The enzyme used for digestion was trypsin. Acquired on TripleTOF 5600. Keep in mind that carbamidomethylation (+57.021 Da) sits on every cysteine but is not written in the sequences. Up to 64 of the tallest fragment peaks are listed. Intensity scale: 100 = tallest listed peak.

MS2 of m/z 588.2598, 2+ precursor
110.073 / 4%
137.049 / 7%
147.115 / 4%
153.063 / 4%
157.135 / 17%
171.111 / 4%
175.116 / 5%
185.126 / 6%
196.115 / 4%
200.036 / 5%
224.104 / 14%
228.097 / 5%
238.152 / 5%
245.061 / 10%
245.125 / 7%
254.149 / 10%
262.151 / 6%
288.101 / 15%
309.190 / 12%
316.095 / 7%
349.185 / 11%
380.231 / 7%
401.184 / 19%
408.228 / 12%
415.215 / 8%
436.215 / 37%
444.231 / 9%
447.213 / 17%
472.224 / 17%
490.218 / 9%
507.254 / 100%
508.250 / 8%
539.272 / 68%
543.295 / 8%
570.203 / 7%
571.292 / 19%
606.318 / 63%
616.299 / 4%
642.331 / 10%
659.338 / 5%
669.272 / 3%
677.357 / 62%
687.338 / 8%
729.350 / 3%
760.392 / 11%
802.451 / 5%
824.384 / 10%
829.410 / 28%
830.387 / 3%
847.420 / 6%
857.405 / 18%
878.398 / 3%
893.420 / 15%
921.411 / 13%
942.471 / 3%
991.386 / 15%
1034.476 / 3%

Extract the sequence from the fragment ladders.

The uncharged mass of the precursor at m/z 588.2598 (2+) is 1174.505 Da.

y series from the C-terminal end, starting value H2O + H+ (19.018):
y1 175.116: +156.098 = R
y2 262.151: +87.035 = S
y3 349.185: +87.034 = S
y4 436.215: +87.030 = S
y5 507.254: +71.039 = A
y6 606.318: +99.064 = V
y7 677.357: +71.039 = A
y8 824.384: +147.027 = M(+15.99)
y9 991.386: +167.002 = S(+79.97)
Gap from the last y ion to MH+: 184.13 = tentatively A + L/I, order unknown

From the N-terminus, the b series, with one proton (1.007) as its origin:
b2 185.126: +184.119 = tentatively A + L/I, order unknown
b 570.203: +385.077 = a gap, not read here
b 669.272: +99.069 = V

Result: [gap 184.119]S(+79.97)M(+15.99)AVASSSR, incomplete where a mass is shown.

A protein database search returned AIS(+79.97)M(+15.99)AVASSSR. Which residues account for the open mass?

184.119: AI, 184.121 by calculation
Total: 1174.505 Da calculated, 1174.505 Da from the precursor.

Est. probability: 99%
Identified fragments: 507.254 y5; 539.272 precursor-98(2+); 606.318 y6; 677.357 y7; 436.215 y4; 401.184 b4-98; 571.292 b6-98; 157.135 a2; 447.213 y9-98(2+); 472.224 b5-98; 893.420 y9-98; 991.386 y9; 760.392 y8-64; 349.185 y3; 824.384 y8; 254.149 b3-98; 642.331 b7-98; 490.218 y5-17; 245.125 y2-17; 570.203 b5; 262.151 y2; 185.126 b2; 175.116 y1; 659.338 y7-18; 171.111 internal-AV; 669.272 b6; 729.350 b8-98